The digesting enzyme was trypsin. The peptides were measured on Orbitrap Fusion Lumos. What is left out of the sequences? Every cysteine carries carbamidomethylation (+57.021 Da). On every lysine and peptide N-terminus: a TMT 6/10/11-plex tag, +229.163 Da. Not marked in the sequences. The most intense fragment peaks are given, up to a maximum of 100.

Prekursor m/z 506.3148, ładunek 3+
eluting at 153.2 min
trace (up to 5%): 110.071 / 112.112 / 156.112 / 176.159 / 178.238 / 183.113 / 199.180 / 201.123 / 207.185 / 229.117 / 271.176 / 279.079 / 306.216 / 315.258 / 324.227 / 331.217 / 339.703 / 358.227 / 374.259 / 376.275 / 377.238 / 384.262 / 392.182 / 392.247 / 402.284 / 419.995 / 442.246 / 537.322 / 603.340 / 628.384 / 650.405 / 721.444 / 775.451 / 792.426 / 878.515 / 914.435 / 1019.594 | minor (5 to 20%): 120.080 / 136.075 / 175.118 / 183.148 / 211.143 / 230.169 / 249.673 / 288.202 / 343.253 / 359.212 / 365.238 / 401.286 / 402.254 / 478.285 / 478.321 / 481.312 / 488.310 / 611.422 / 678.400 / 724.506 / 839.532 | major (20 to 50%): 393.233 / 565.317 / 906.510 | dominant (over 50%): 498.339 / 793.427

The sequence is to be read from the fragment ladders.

Precursor m/z 506.3148 at 3+ works out to 1515.923 Da neutral mass.

Reading the y ions from the C-terminus, with water plus a proton (19.018) as the start:
y1 175.118: +156.100 = R
y2 288.202: +113.084 = L/I
y3 401.286: +113.084 = L/I
y4 498.339: +97.053 = P
y5 611.422: +113.083 = L/I
y6 724.506: +113.084 = L/I
y7 839.532: +115.026 = D
From the last y ion to the intact peptide (MH+): 677.40 = a gap of unknown composition

From a start of one proton (1.007), the b ions read from the N-terminal end:
b1 331.217: +330.210 = T with the terminal +229.16
b2 402.254: +71.037 = A
b3 565.317: +163.063 = Y
b4 678.400: +113.083 = L/I
b5 793.427: +115.027 = D
b6 906.510: +113.083 = L/I
b7 1019.594: +113.084 = L/I

Answer: the peptide is TAYLDLLPLIR, with calculated mass 1515.923 Da. Telling L from I takes more than these masses.

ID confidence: firm
Marked peaks: {"imm Y": 136.08, "y1": 175.12, "int. LP-28": 183.15, "int. LD-28": 201.12, "int. LP": 211.14, "int. LD": 229.12, "cleaved tag": 230.17, "y4^2": 249.67, "y2-17": 271.18, "y2": 288.20, "y5^2": 306.22, "int. LLP": 324.23, "b1": 331.22, "a2": 374.26, "y3-17": 384.26, "int. YLD": 392.18, "y3": 401.29, "b2": 402.25, "y4-17": 481.31, "y4": 498.34, "a3": 537.32, "b3": 565.32, "y5": 611.42, "a4": 650.41, "b4": 678.40, "y6": 724.51, "b5": 793.43, "y7": 839.53, "a6": 878.52, "b6": 906.51, "b7": 1019.59}